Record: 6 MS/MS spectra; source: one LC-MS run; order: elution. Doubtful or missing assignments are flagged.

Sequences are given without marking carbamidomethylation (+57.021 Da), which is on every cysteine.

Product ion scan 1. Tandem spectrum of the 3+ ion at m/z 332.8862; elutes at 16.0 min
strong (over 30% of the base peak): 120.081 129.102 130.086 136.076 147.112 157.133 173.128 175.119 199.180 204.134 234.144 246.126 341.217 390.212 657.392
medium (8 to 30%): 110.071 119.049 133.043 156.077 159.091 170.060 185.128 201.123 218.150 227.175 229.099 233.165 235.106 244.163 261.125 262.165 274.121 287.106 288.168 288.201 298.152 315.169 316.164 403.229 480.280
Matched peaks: 147.112: y1, 244.163: y2, 341.217: y3, 657.392: y6, 227.175: b2, 129.102: y1-18, 130.086: y1-17, 199.180: a2
Leading candidate: IIISTKPPK
Confidence in the match: 95%
Lower-ranked matches: nothing close
Matched intensity: 35% | Bond coverage: 5 of 8 | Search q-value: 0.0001

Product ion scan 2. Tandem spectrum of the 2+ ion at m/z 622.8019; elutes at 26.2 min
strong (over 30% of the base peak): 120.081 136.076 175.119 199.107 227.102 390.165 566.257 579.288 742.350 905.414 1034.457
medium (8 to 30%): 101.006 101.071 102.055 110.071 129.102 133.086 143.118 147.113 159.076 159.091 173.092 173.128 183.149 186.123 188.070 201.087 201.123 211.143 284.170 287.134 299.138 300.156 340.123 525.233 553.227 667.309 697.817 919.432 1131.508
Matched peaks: 175.119: y1, 579.288: y5, 742.350: y6, 905.414: y7, 1034.457: y8, 1131.508: y9, 566.257: y9^2, 211.143: b2, 183.149: a2, 199.107: internal PE-28, 227.102: internal PE, 390.165: internal PEY, 553.227: internal PEYY, 102.055: immonium E, 136.076: immonium Y
Leading candidate: IPEYYPYGSR
Confidence in the match: 99%
Lower-ranked matches: nothing close
Matched intensity: 62% | Bond coverage: 6 of 9 | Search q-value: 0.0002

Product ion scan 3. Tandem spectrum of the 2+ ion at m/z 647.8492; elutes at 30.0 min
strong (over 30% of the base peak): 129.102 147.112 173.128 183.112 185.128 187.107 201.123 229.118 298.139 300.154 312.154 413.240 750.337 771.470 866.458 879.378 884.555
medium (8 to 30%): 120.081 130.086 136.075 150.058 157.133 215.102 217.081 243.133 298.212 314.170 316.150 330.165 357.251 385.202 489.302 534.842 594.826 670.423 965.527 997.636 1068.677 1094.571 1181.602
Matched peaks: 147.112: y1, 489.302: y4, 866.458: y7, 965.527: y8, 1094.571: y9, 1181.602: y10, 201.123: b2, 330.165: b3, 129.102: y1-18, 130.086: y1-17, 183.112: b2-18, 312.154: b3-18, 173.128: a2, 298.139: internal SEV-18, 316.150: internal SEV, 136.075: immonium Y
Leading candidate: ISEVDYVQTIK
Confidence in the match: 99%
Lower-ranked matches: nothing close
Matched intensity: 40% | Bond coverage: 6 of 10 | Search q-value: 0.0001

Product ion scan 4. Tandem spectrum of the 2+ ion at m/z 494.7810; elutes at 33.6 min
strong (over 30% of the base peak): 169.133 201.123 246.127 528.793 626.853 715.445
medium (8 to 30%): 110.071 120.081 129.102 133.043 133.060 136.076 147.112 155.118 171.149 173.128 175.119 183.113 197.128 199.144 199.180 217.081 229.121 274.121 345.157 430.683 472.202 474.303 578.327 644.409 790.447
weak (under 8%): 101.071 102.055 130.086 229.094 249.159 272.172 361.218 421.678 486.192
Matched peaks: 175.119: y1, 361.218: y3, 474.303: y4, 644.409: y6, 715.445: y7, 274.121: b2, 345.157: b3, 133.043: a1, 246.127: a2
Leading candidate: CLAGLIVSR
Confidence in the match: 90%
Lower-ranked matches: nothing close
Matched intensity: 38% | Bond coverage: 5 of 8 | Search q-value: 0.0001

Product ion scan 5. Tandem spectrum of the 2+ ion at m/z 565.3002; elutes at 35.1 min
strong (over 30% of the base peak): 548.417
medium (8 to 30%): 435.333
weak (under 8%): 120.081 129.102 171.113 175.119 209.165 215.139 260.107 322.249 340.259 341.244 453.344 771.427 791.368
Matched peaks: 771.427: y7, 260.107: b2, 129.102: y1-18
Leading candidate: VCVPDGLELK
Confidence in the match: 60%
Lower-ranked matches: none of these (40%)

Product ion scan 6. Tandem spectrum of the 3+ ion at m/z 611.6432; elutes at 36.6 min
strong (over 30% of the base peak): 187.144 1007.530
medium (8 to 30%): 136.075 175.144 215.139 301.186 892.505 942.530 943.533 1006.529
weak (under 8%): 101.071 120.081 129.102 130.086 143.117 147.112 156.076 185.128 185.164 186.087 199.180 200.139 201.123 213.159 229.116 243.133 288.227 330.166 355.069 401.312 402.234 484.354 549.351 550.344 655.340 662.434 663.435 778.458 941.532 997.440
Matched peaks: 147.112: y1, 243.133: b2, 655.340: b6, 129.102: y1-18, 130.086: y1-17, 215.139: a2
Leading candidate: IENANILVANTAMDTDK
Confidence in the match: 60%
Lower-ranked matches: none of these (40%)

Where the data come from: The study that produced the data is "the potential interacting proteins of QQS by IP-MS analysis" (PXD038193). organism=Arabidopsis thaliana. The study looks for proteins that interact with QQS in Arabidopsis anthers at flower stages 12-15. Anthers from plants overexpressing tagged QQS (35S:QQS-Flag or 35S:QQS-GFP) and from wild type were immunoprecipitated with anti-FLAG or anti-GFP and analysed by MS. Wild type serves as the background control for each tag. Recorded for this sample: material: anthers; time: flower stage 12-15; genotype: QQS overexpression (35S:QQS-GFP); extract: anti-GFP immunoprecipitation. Peptides were produced with trypsin as the protease. Fragmentation by HCD; spectra measured on LTQ.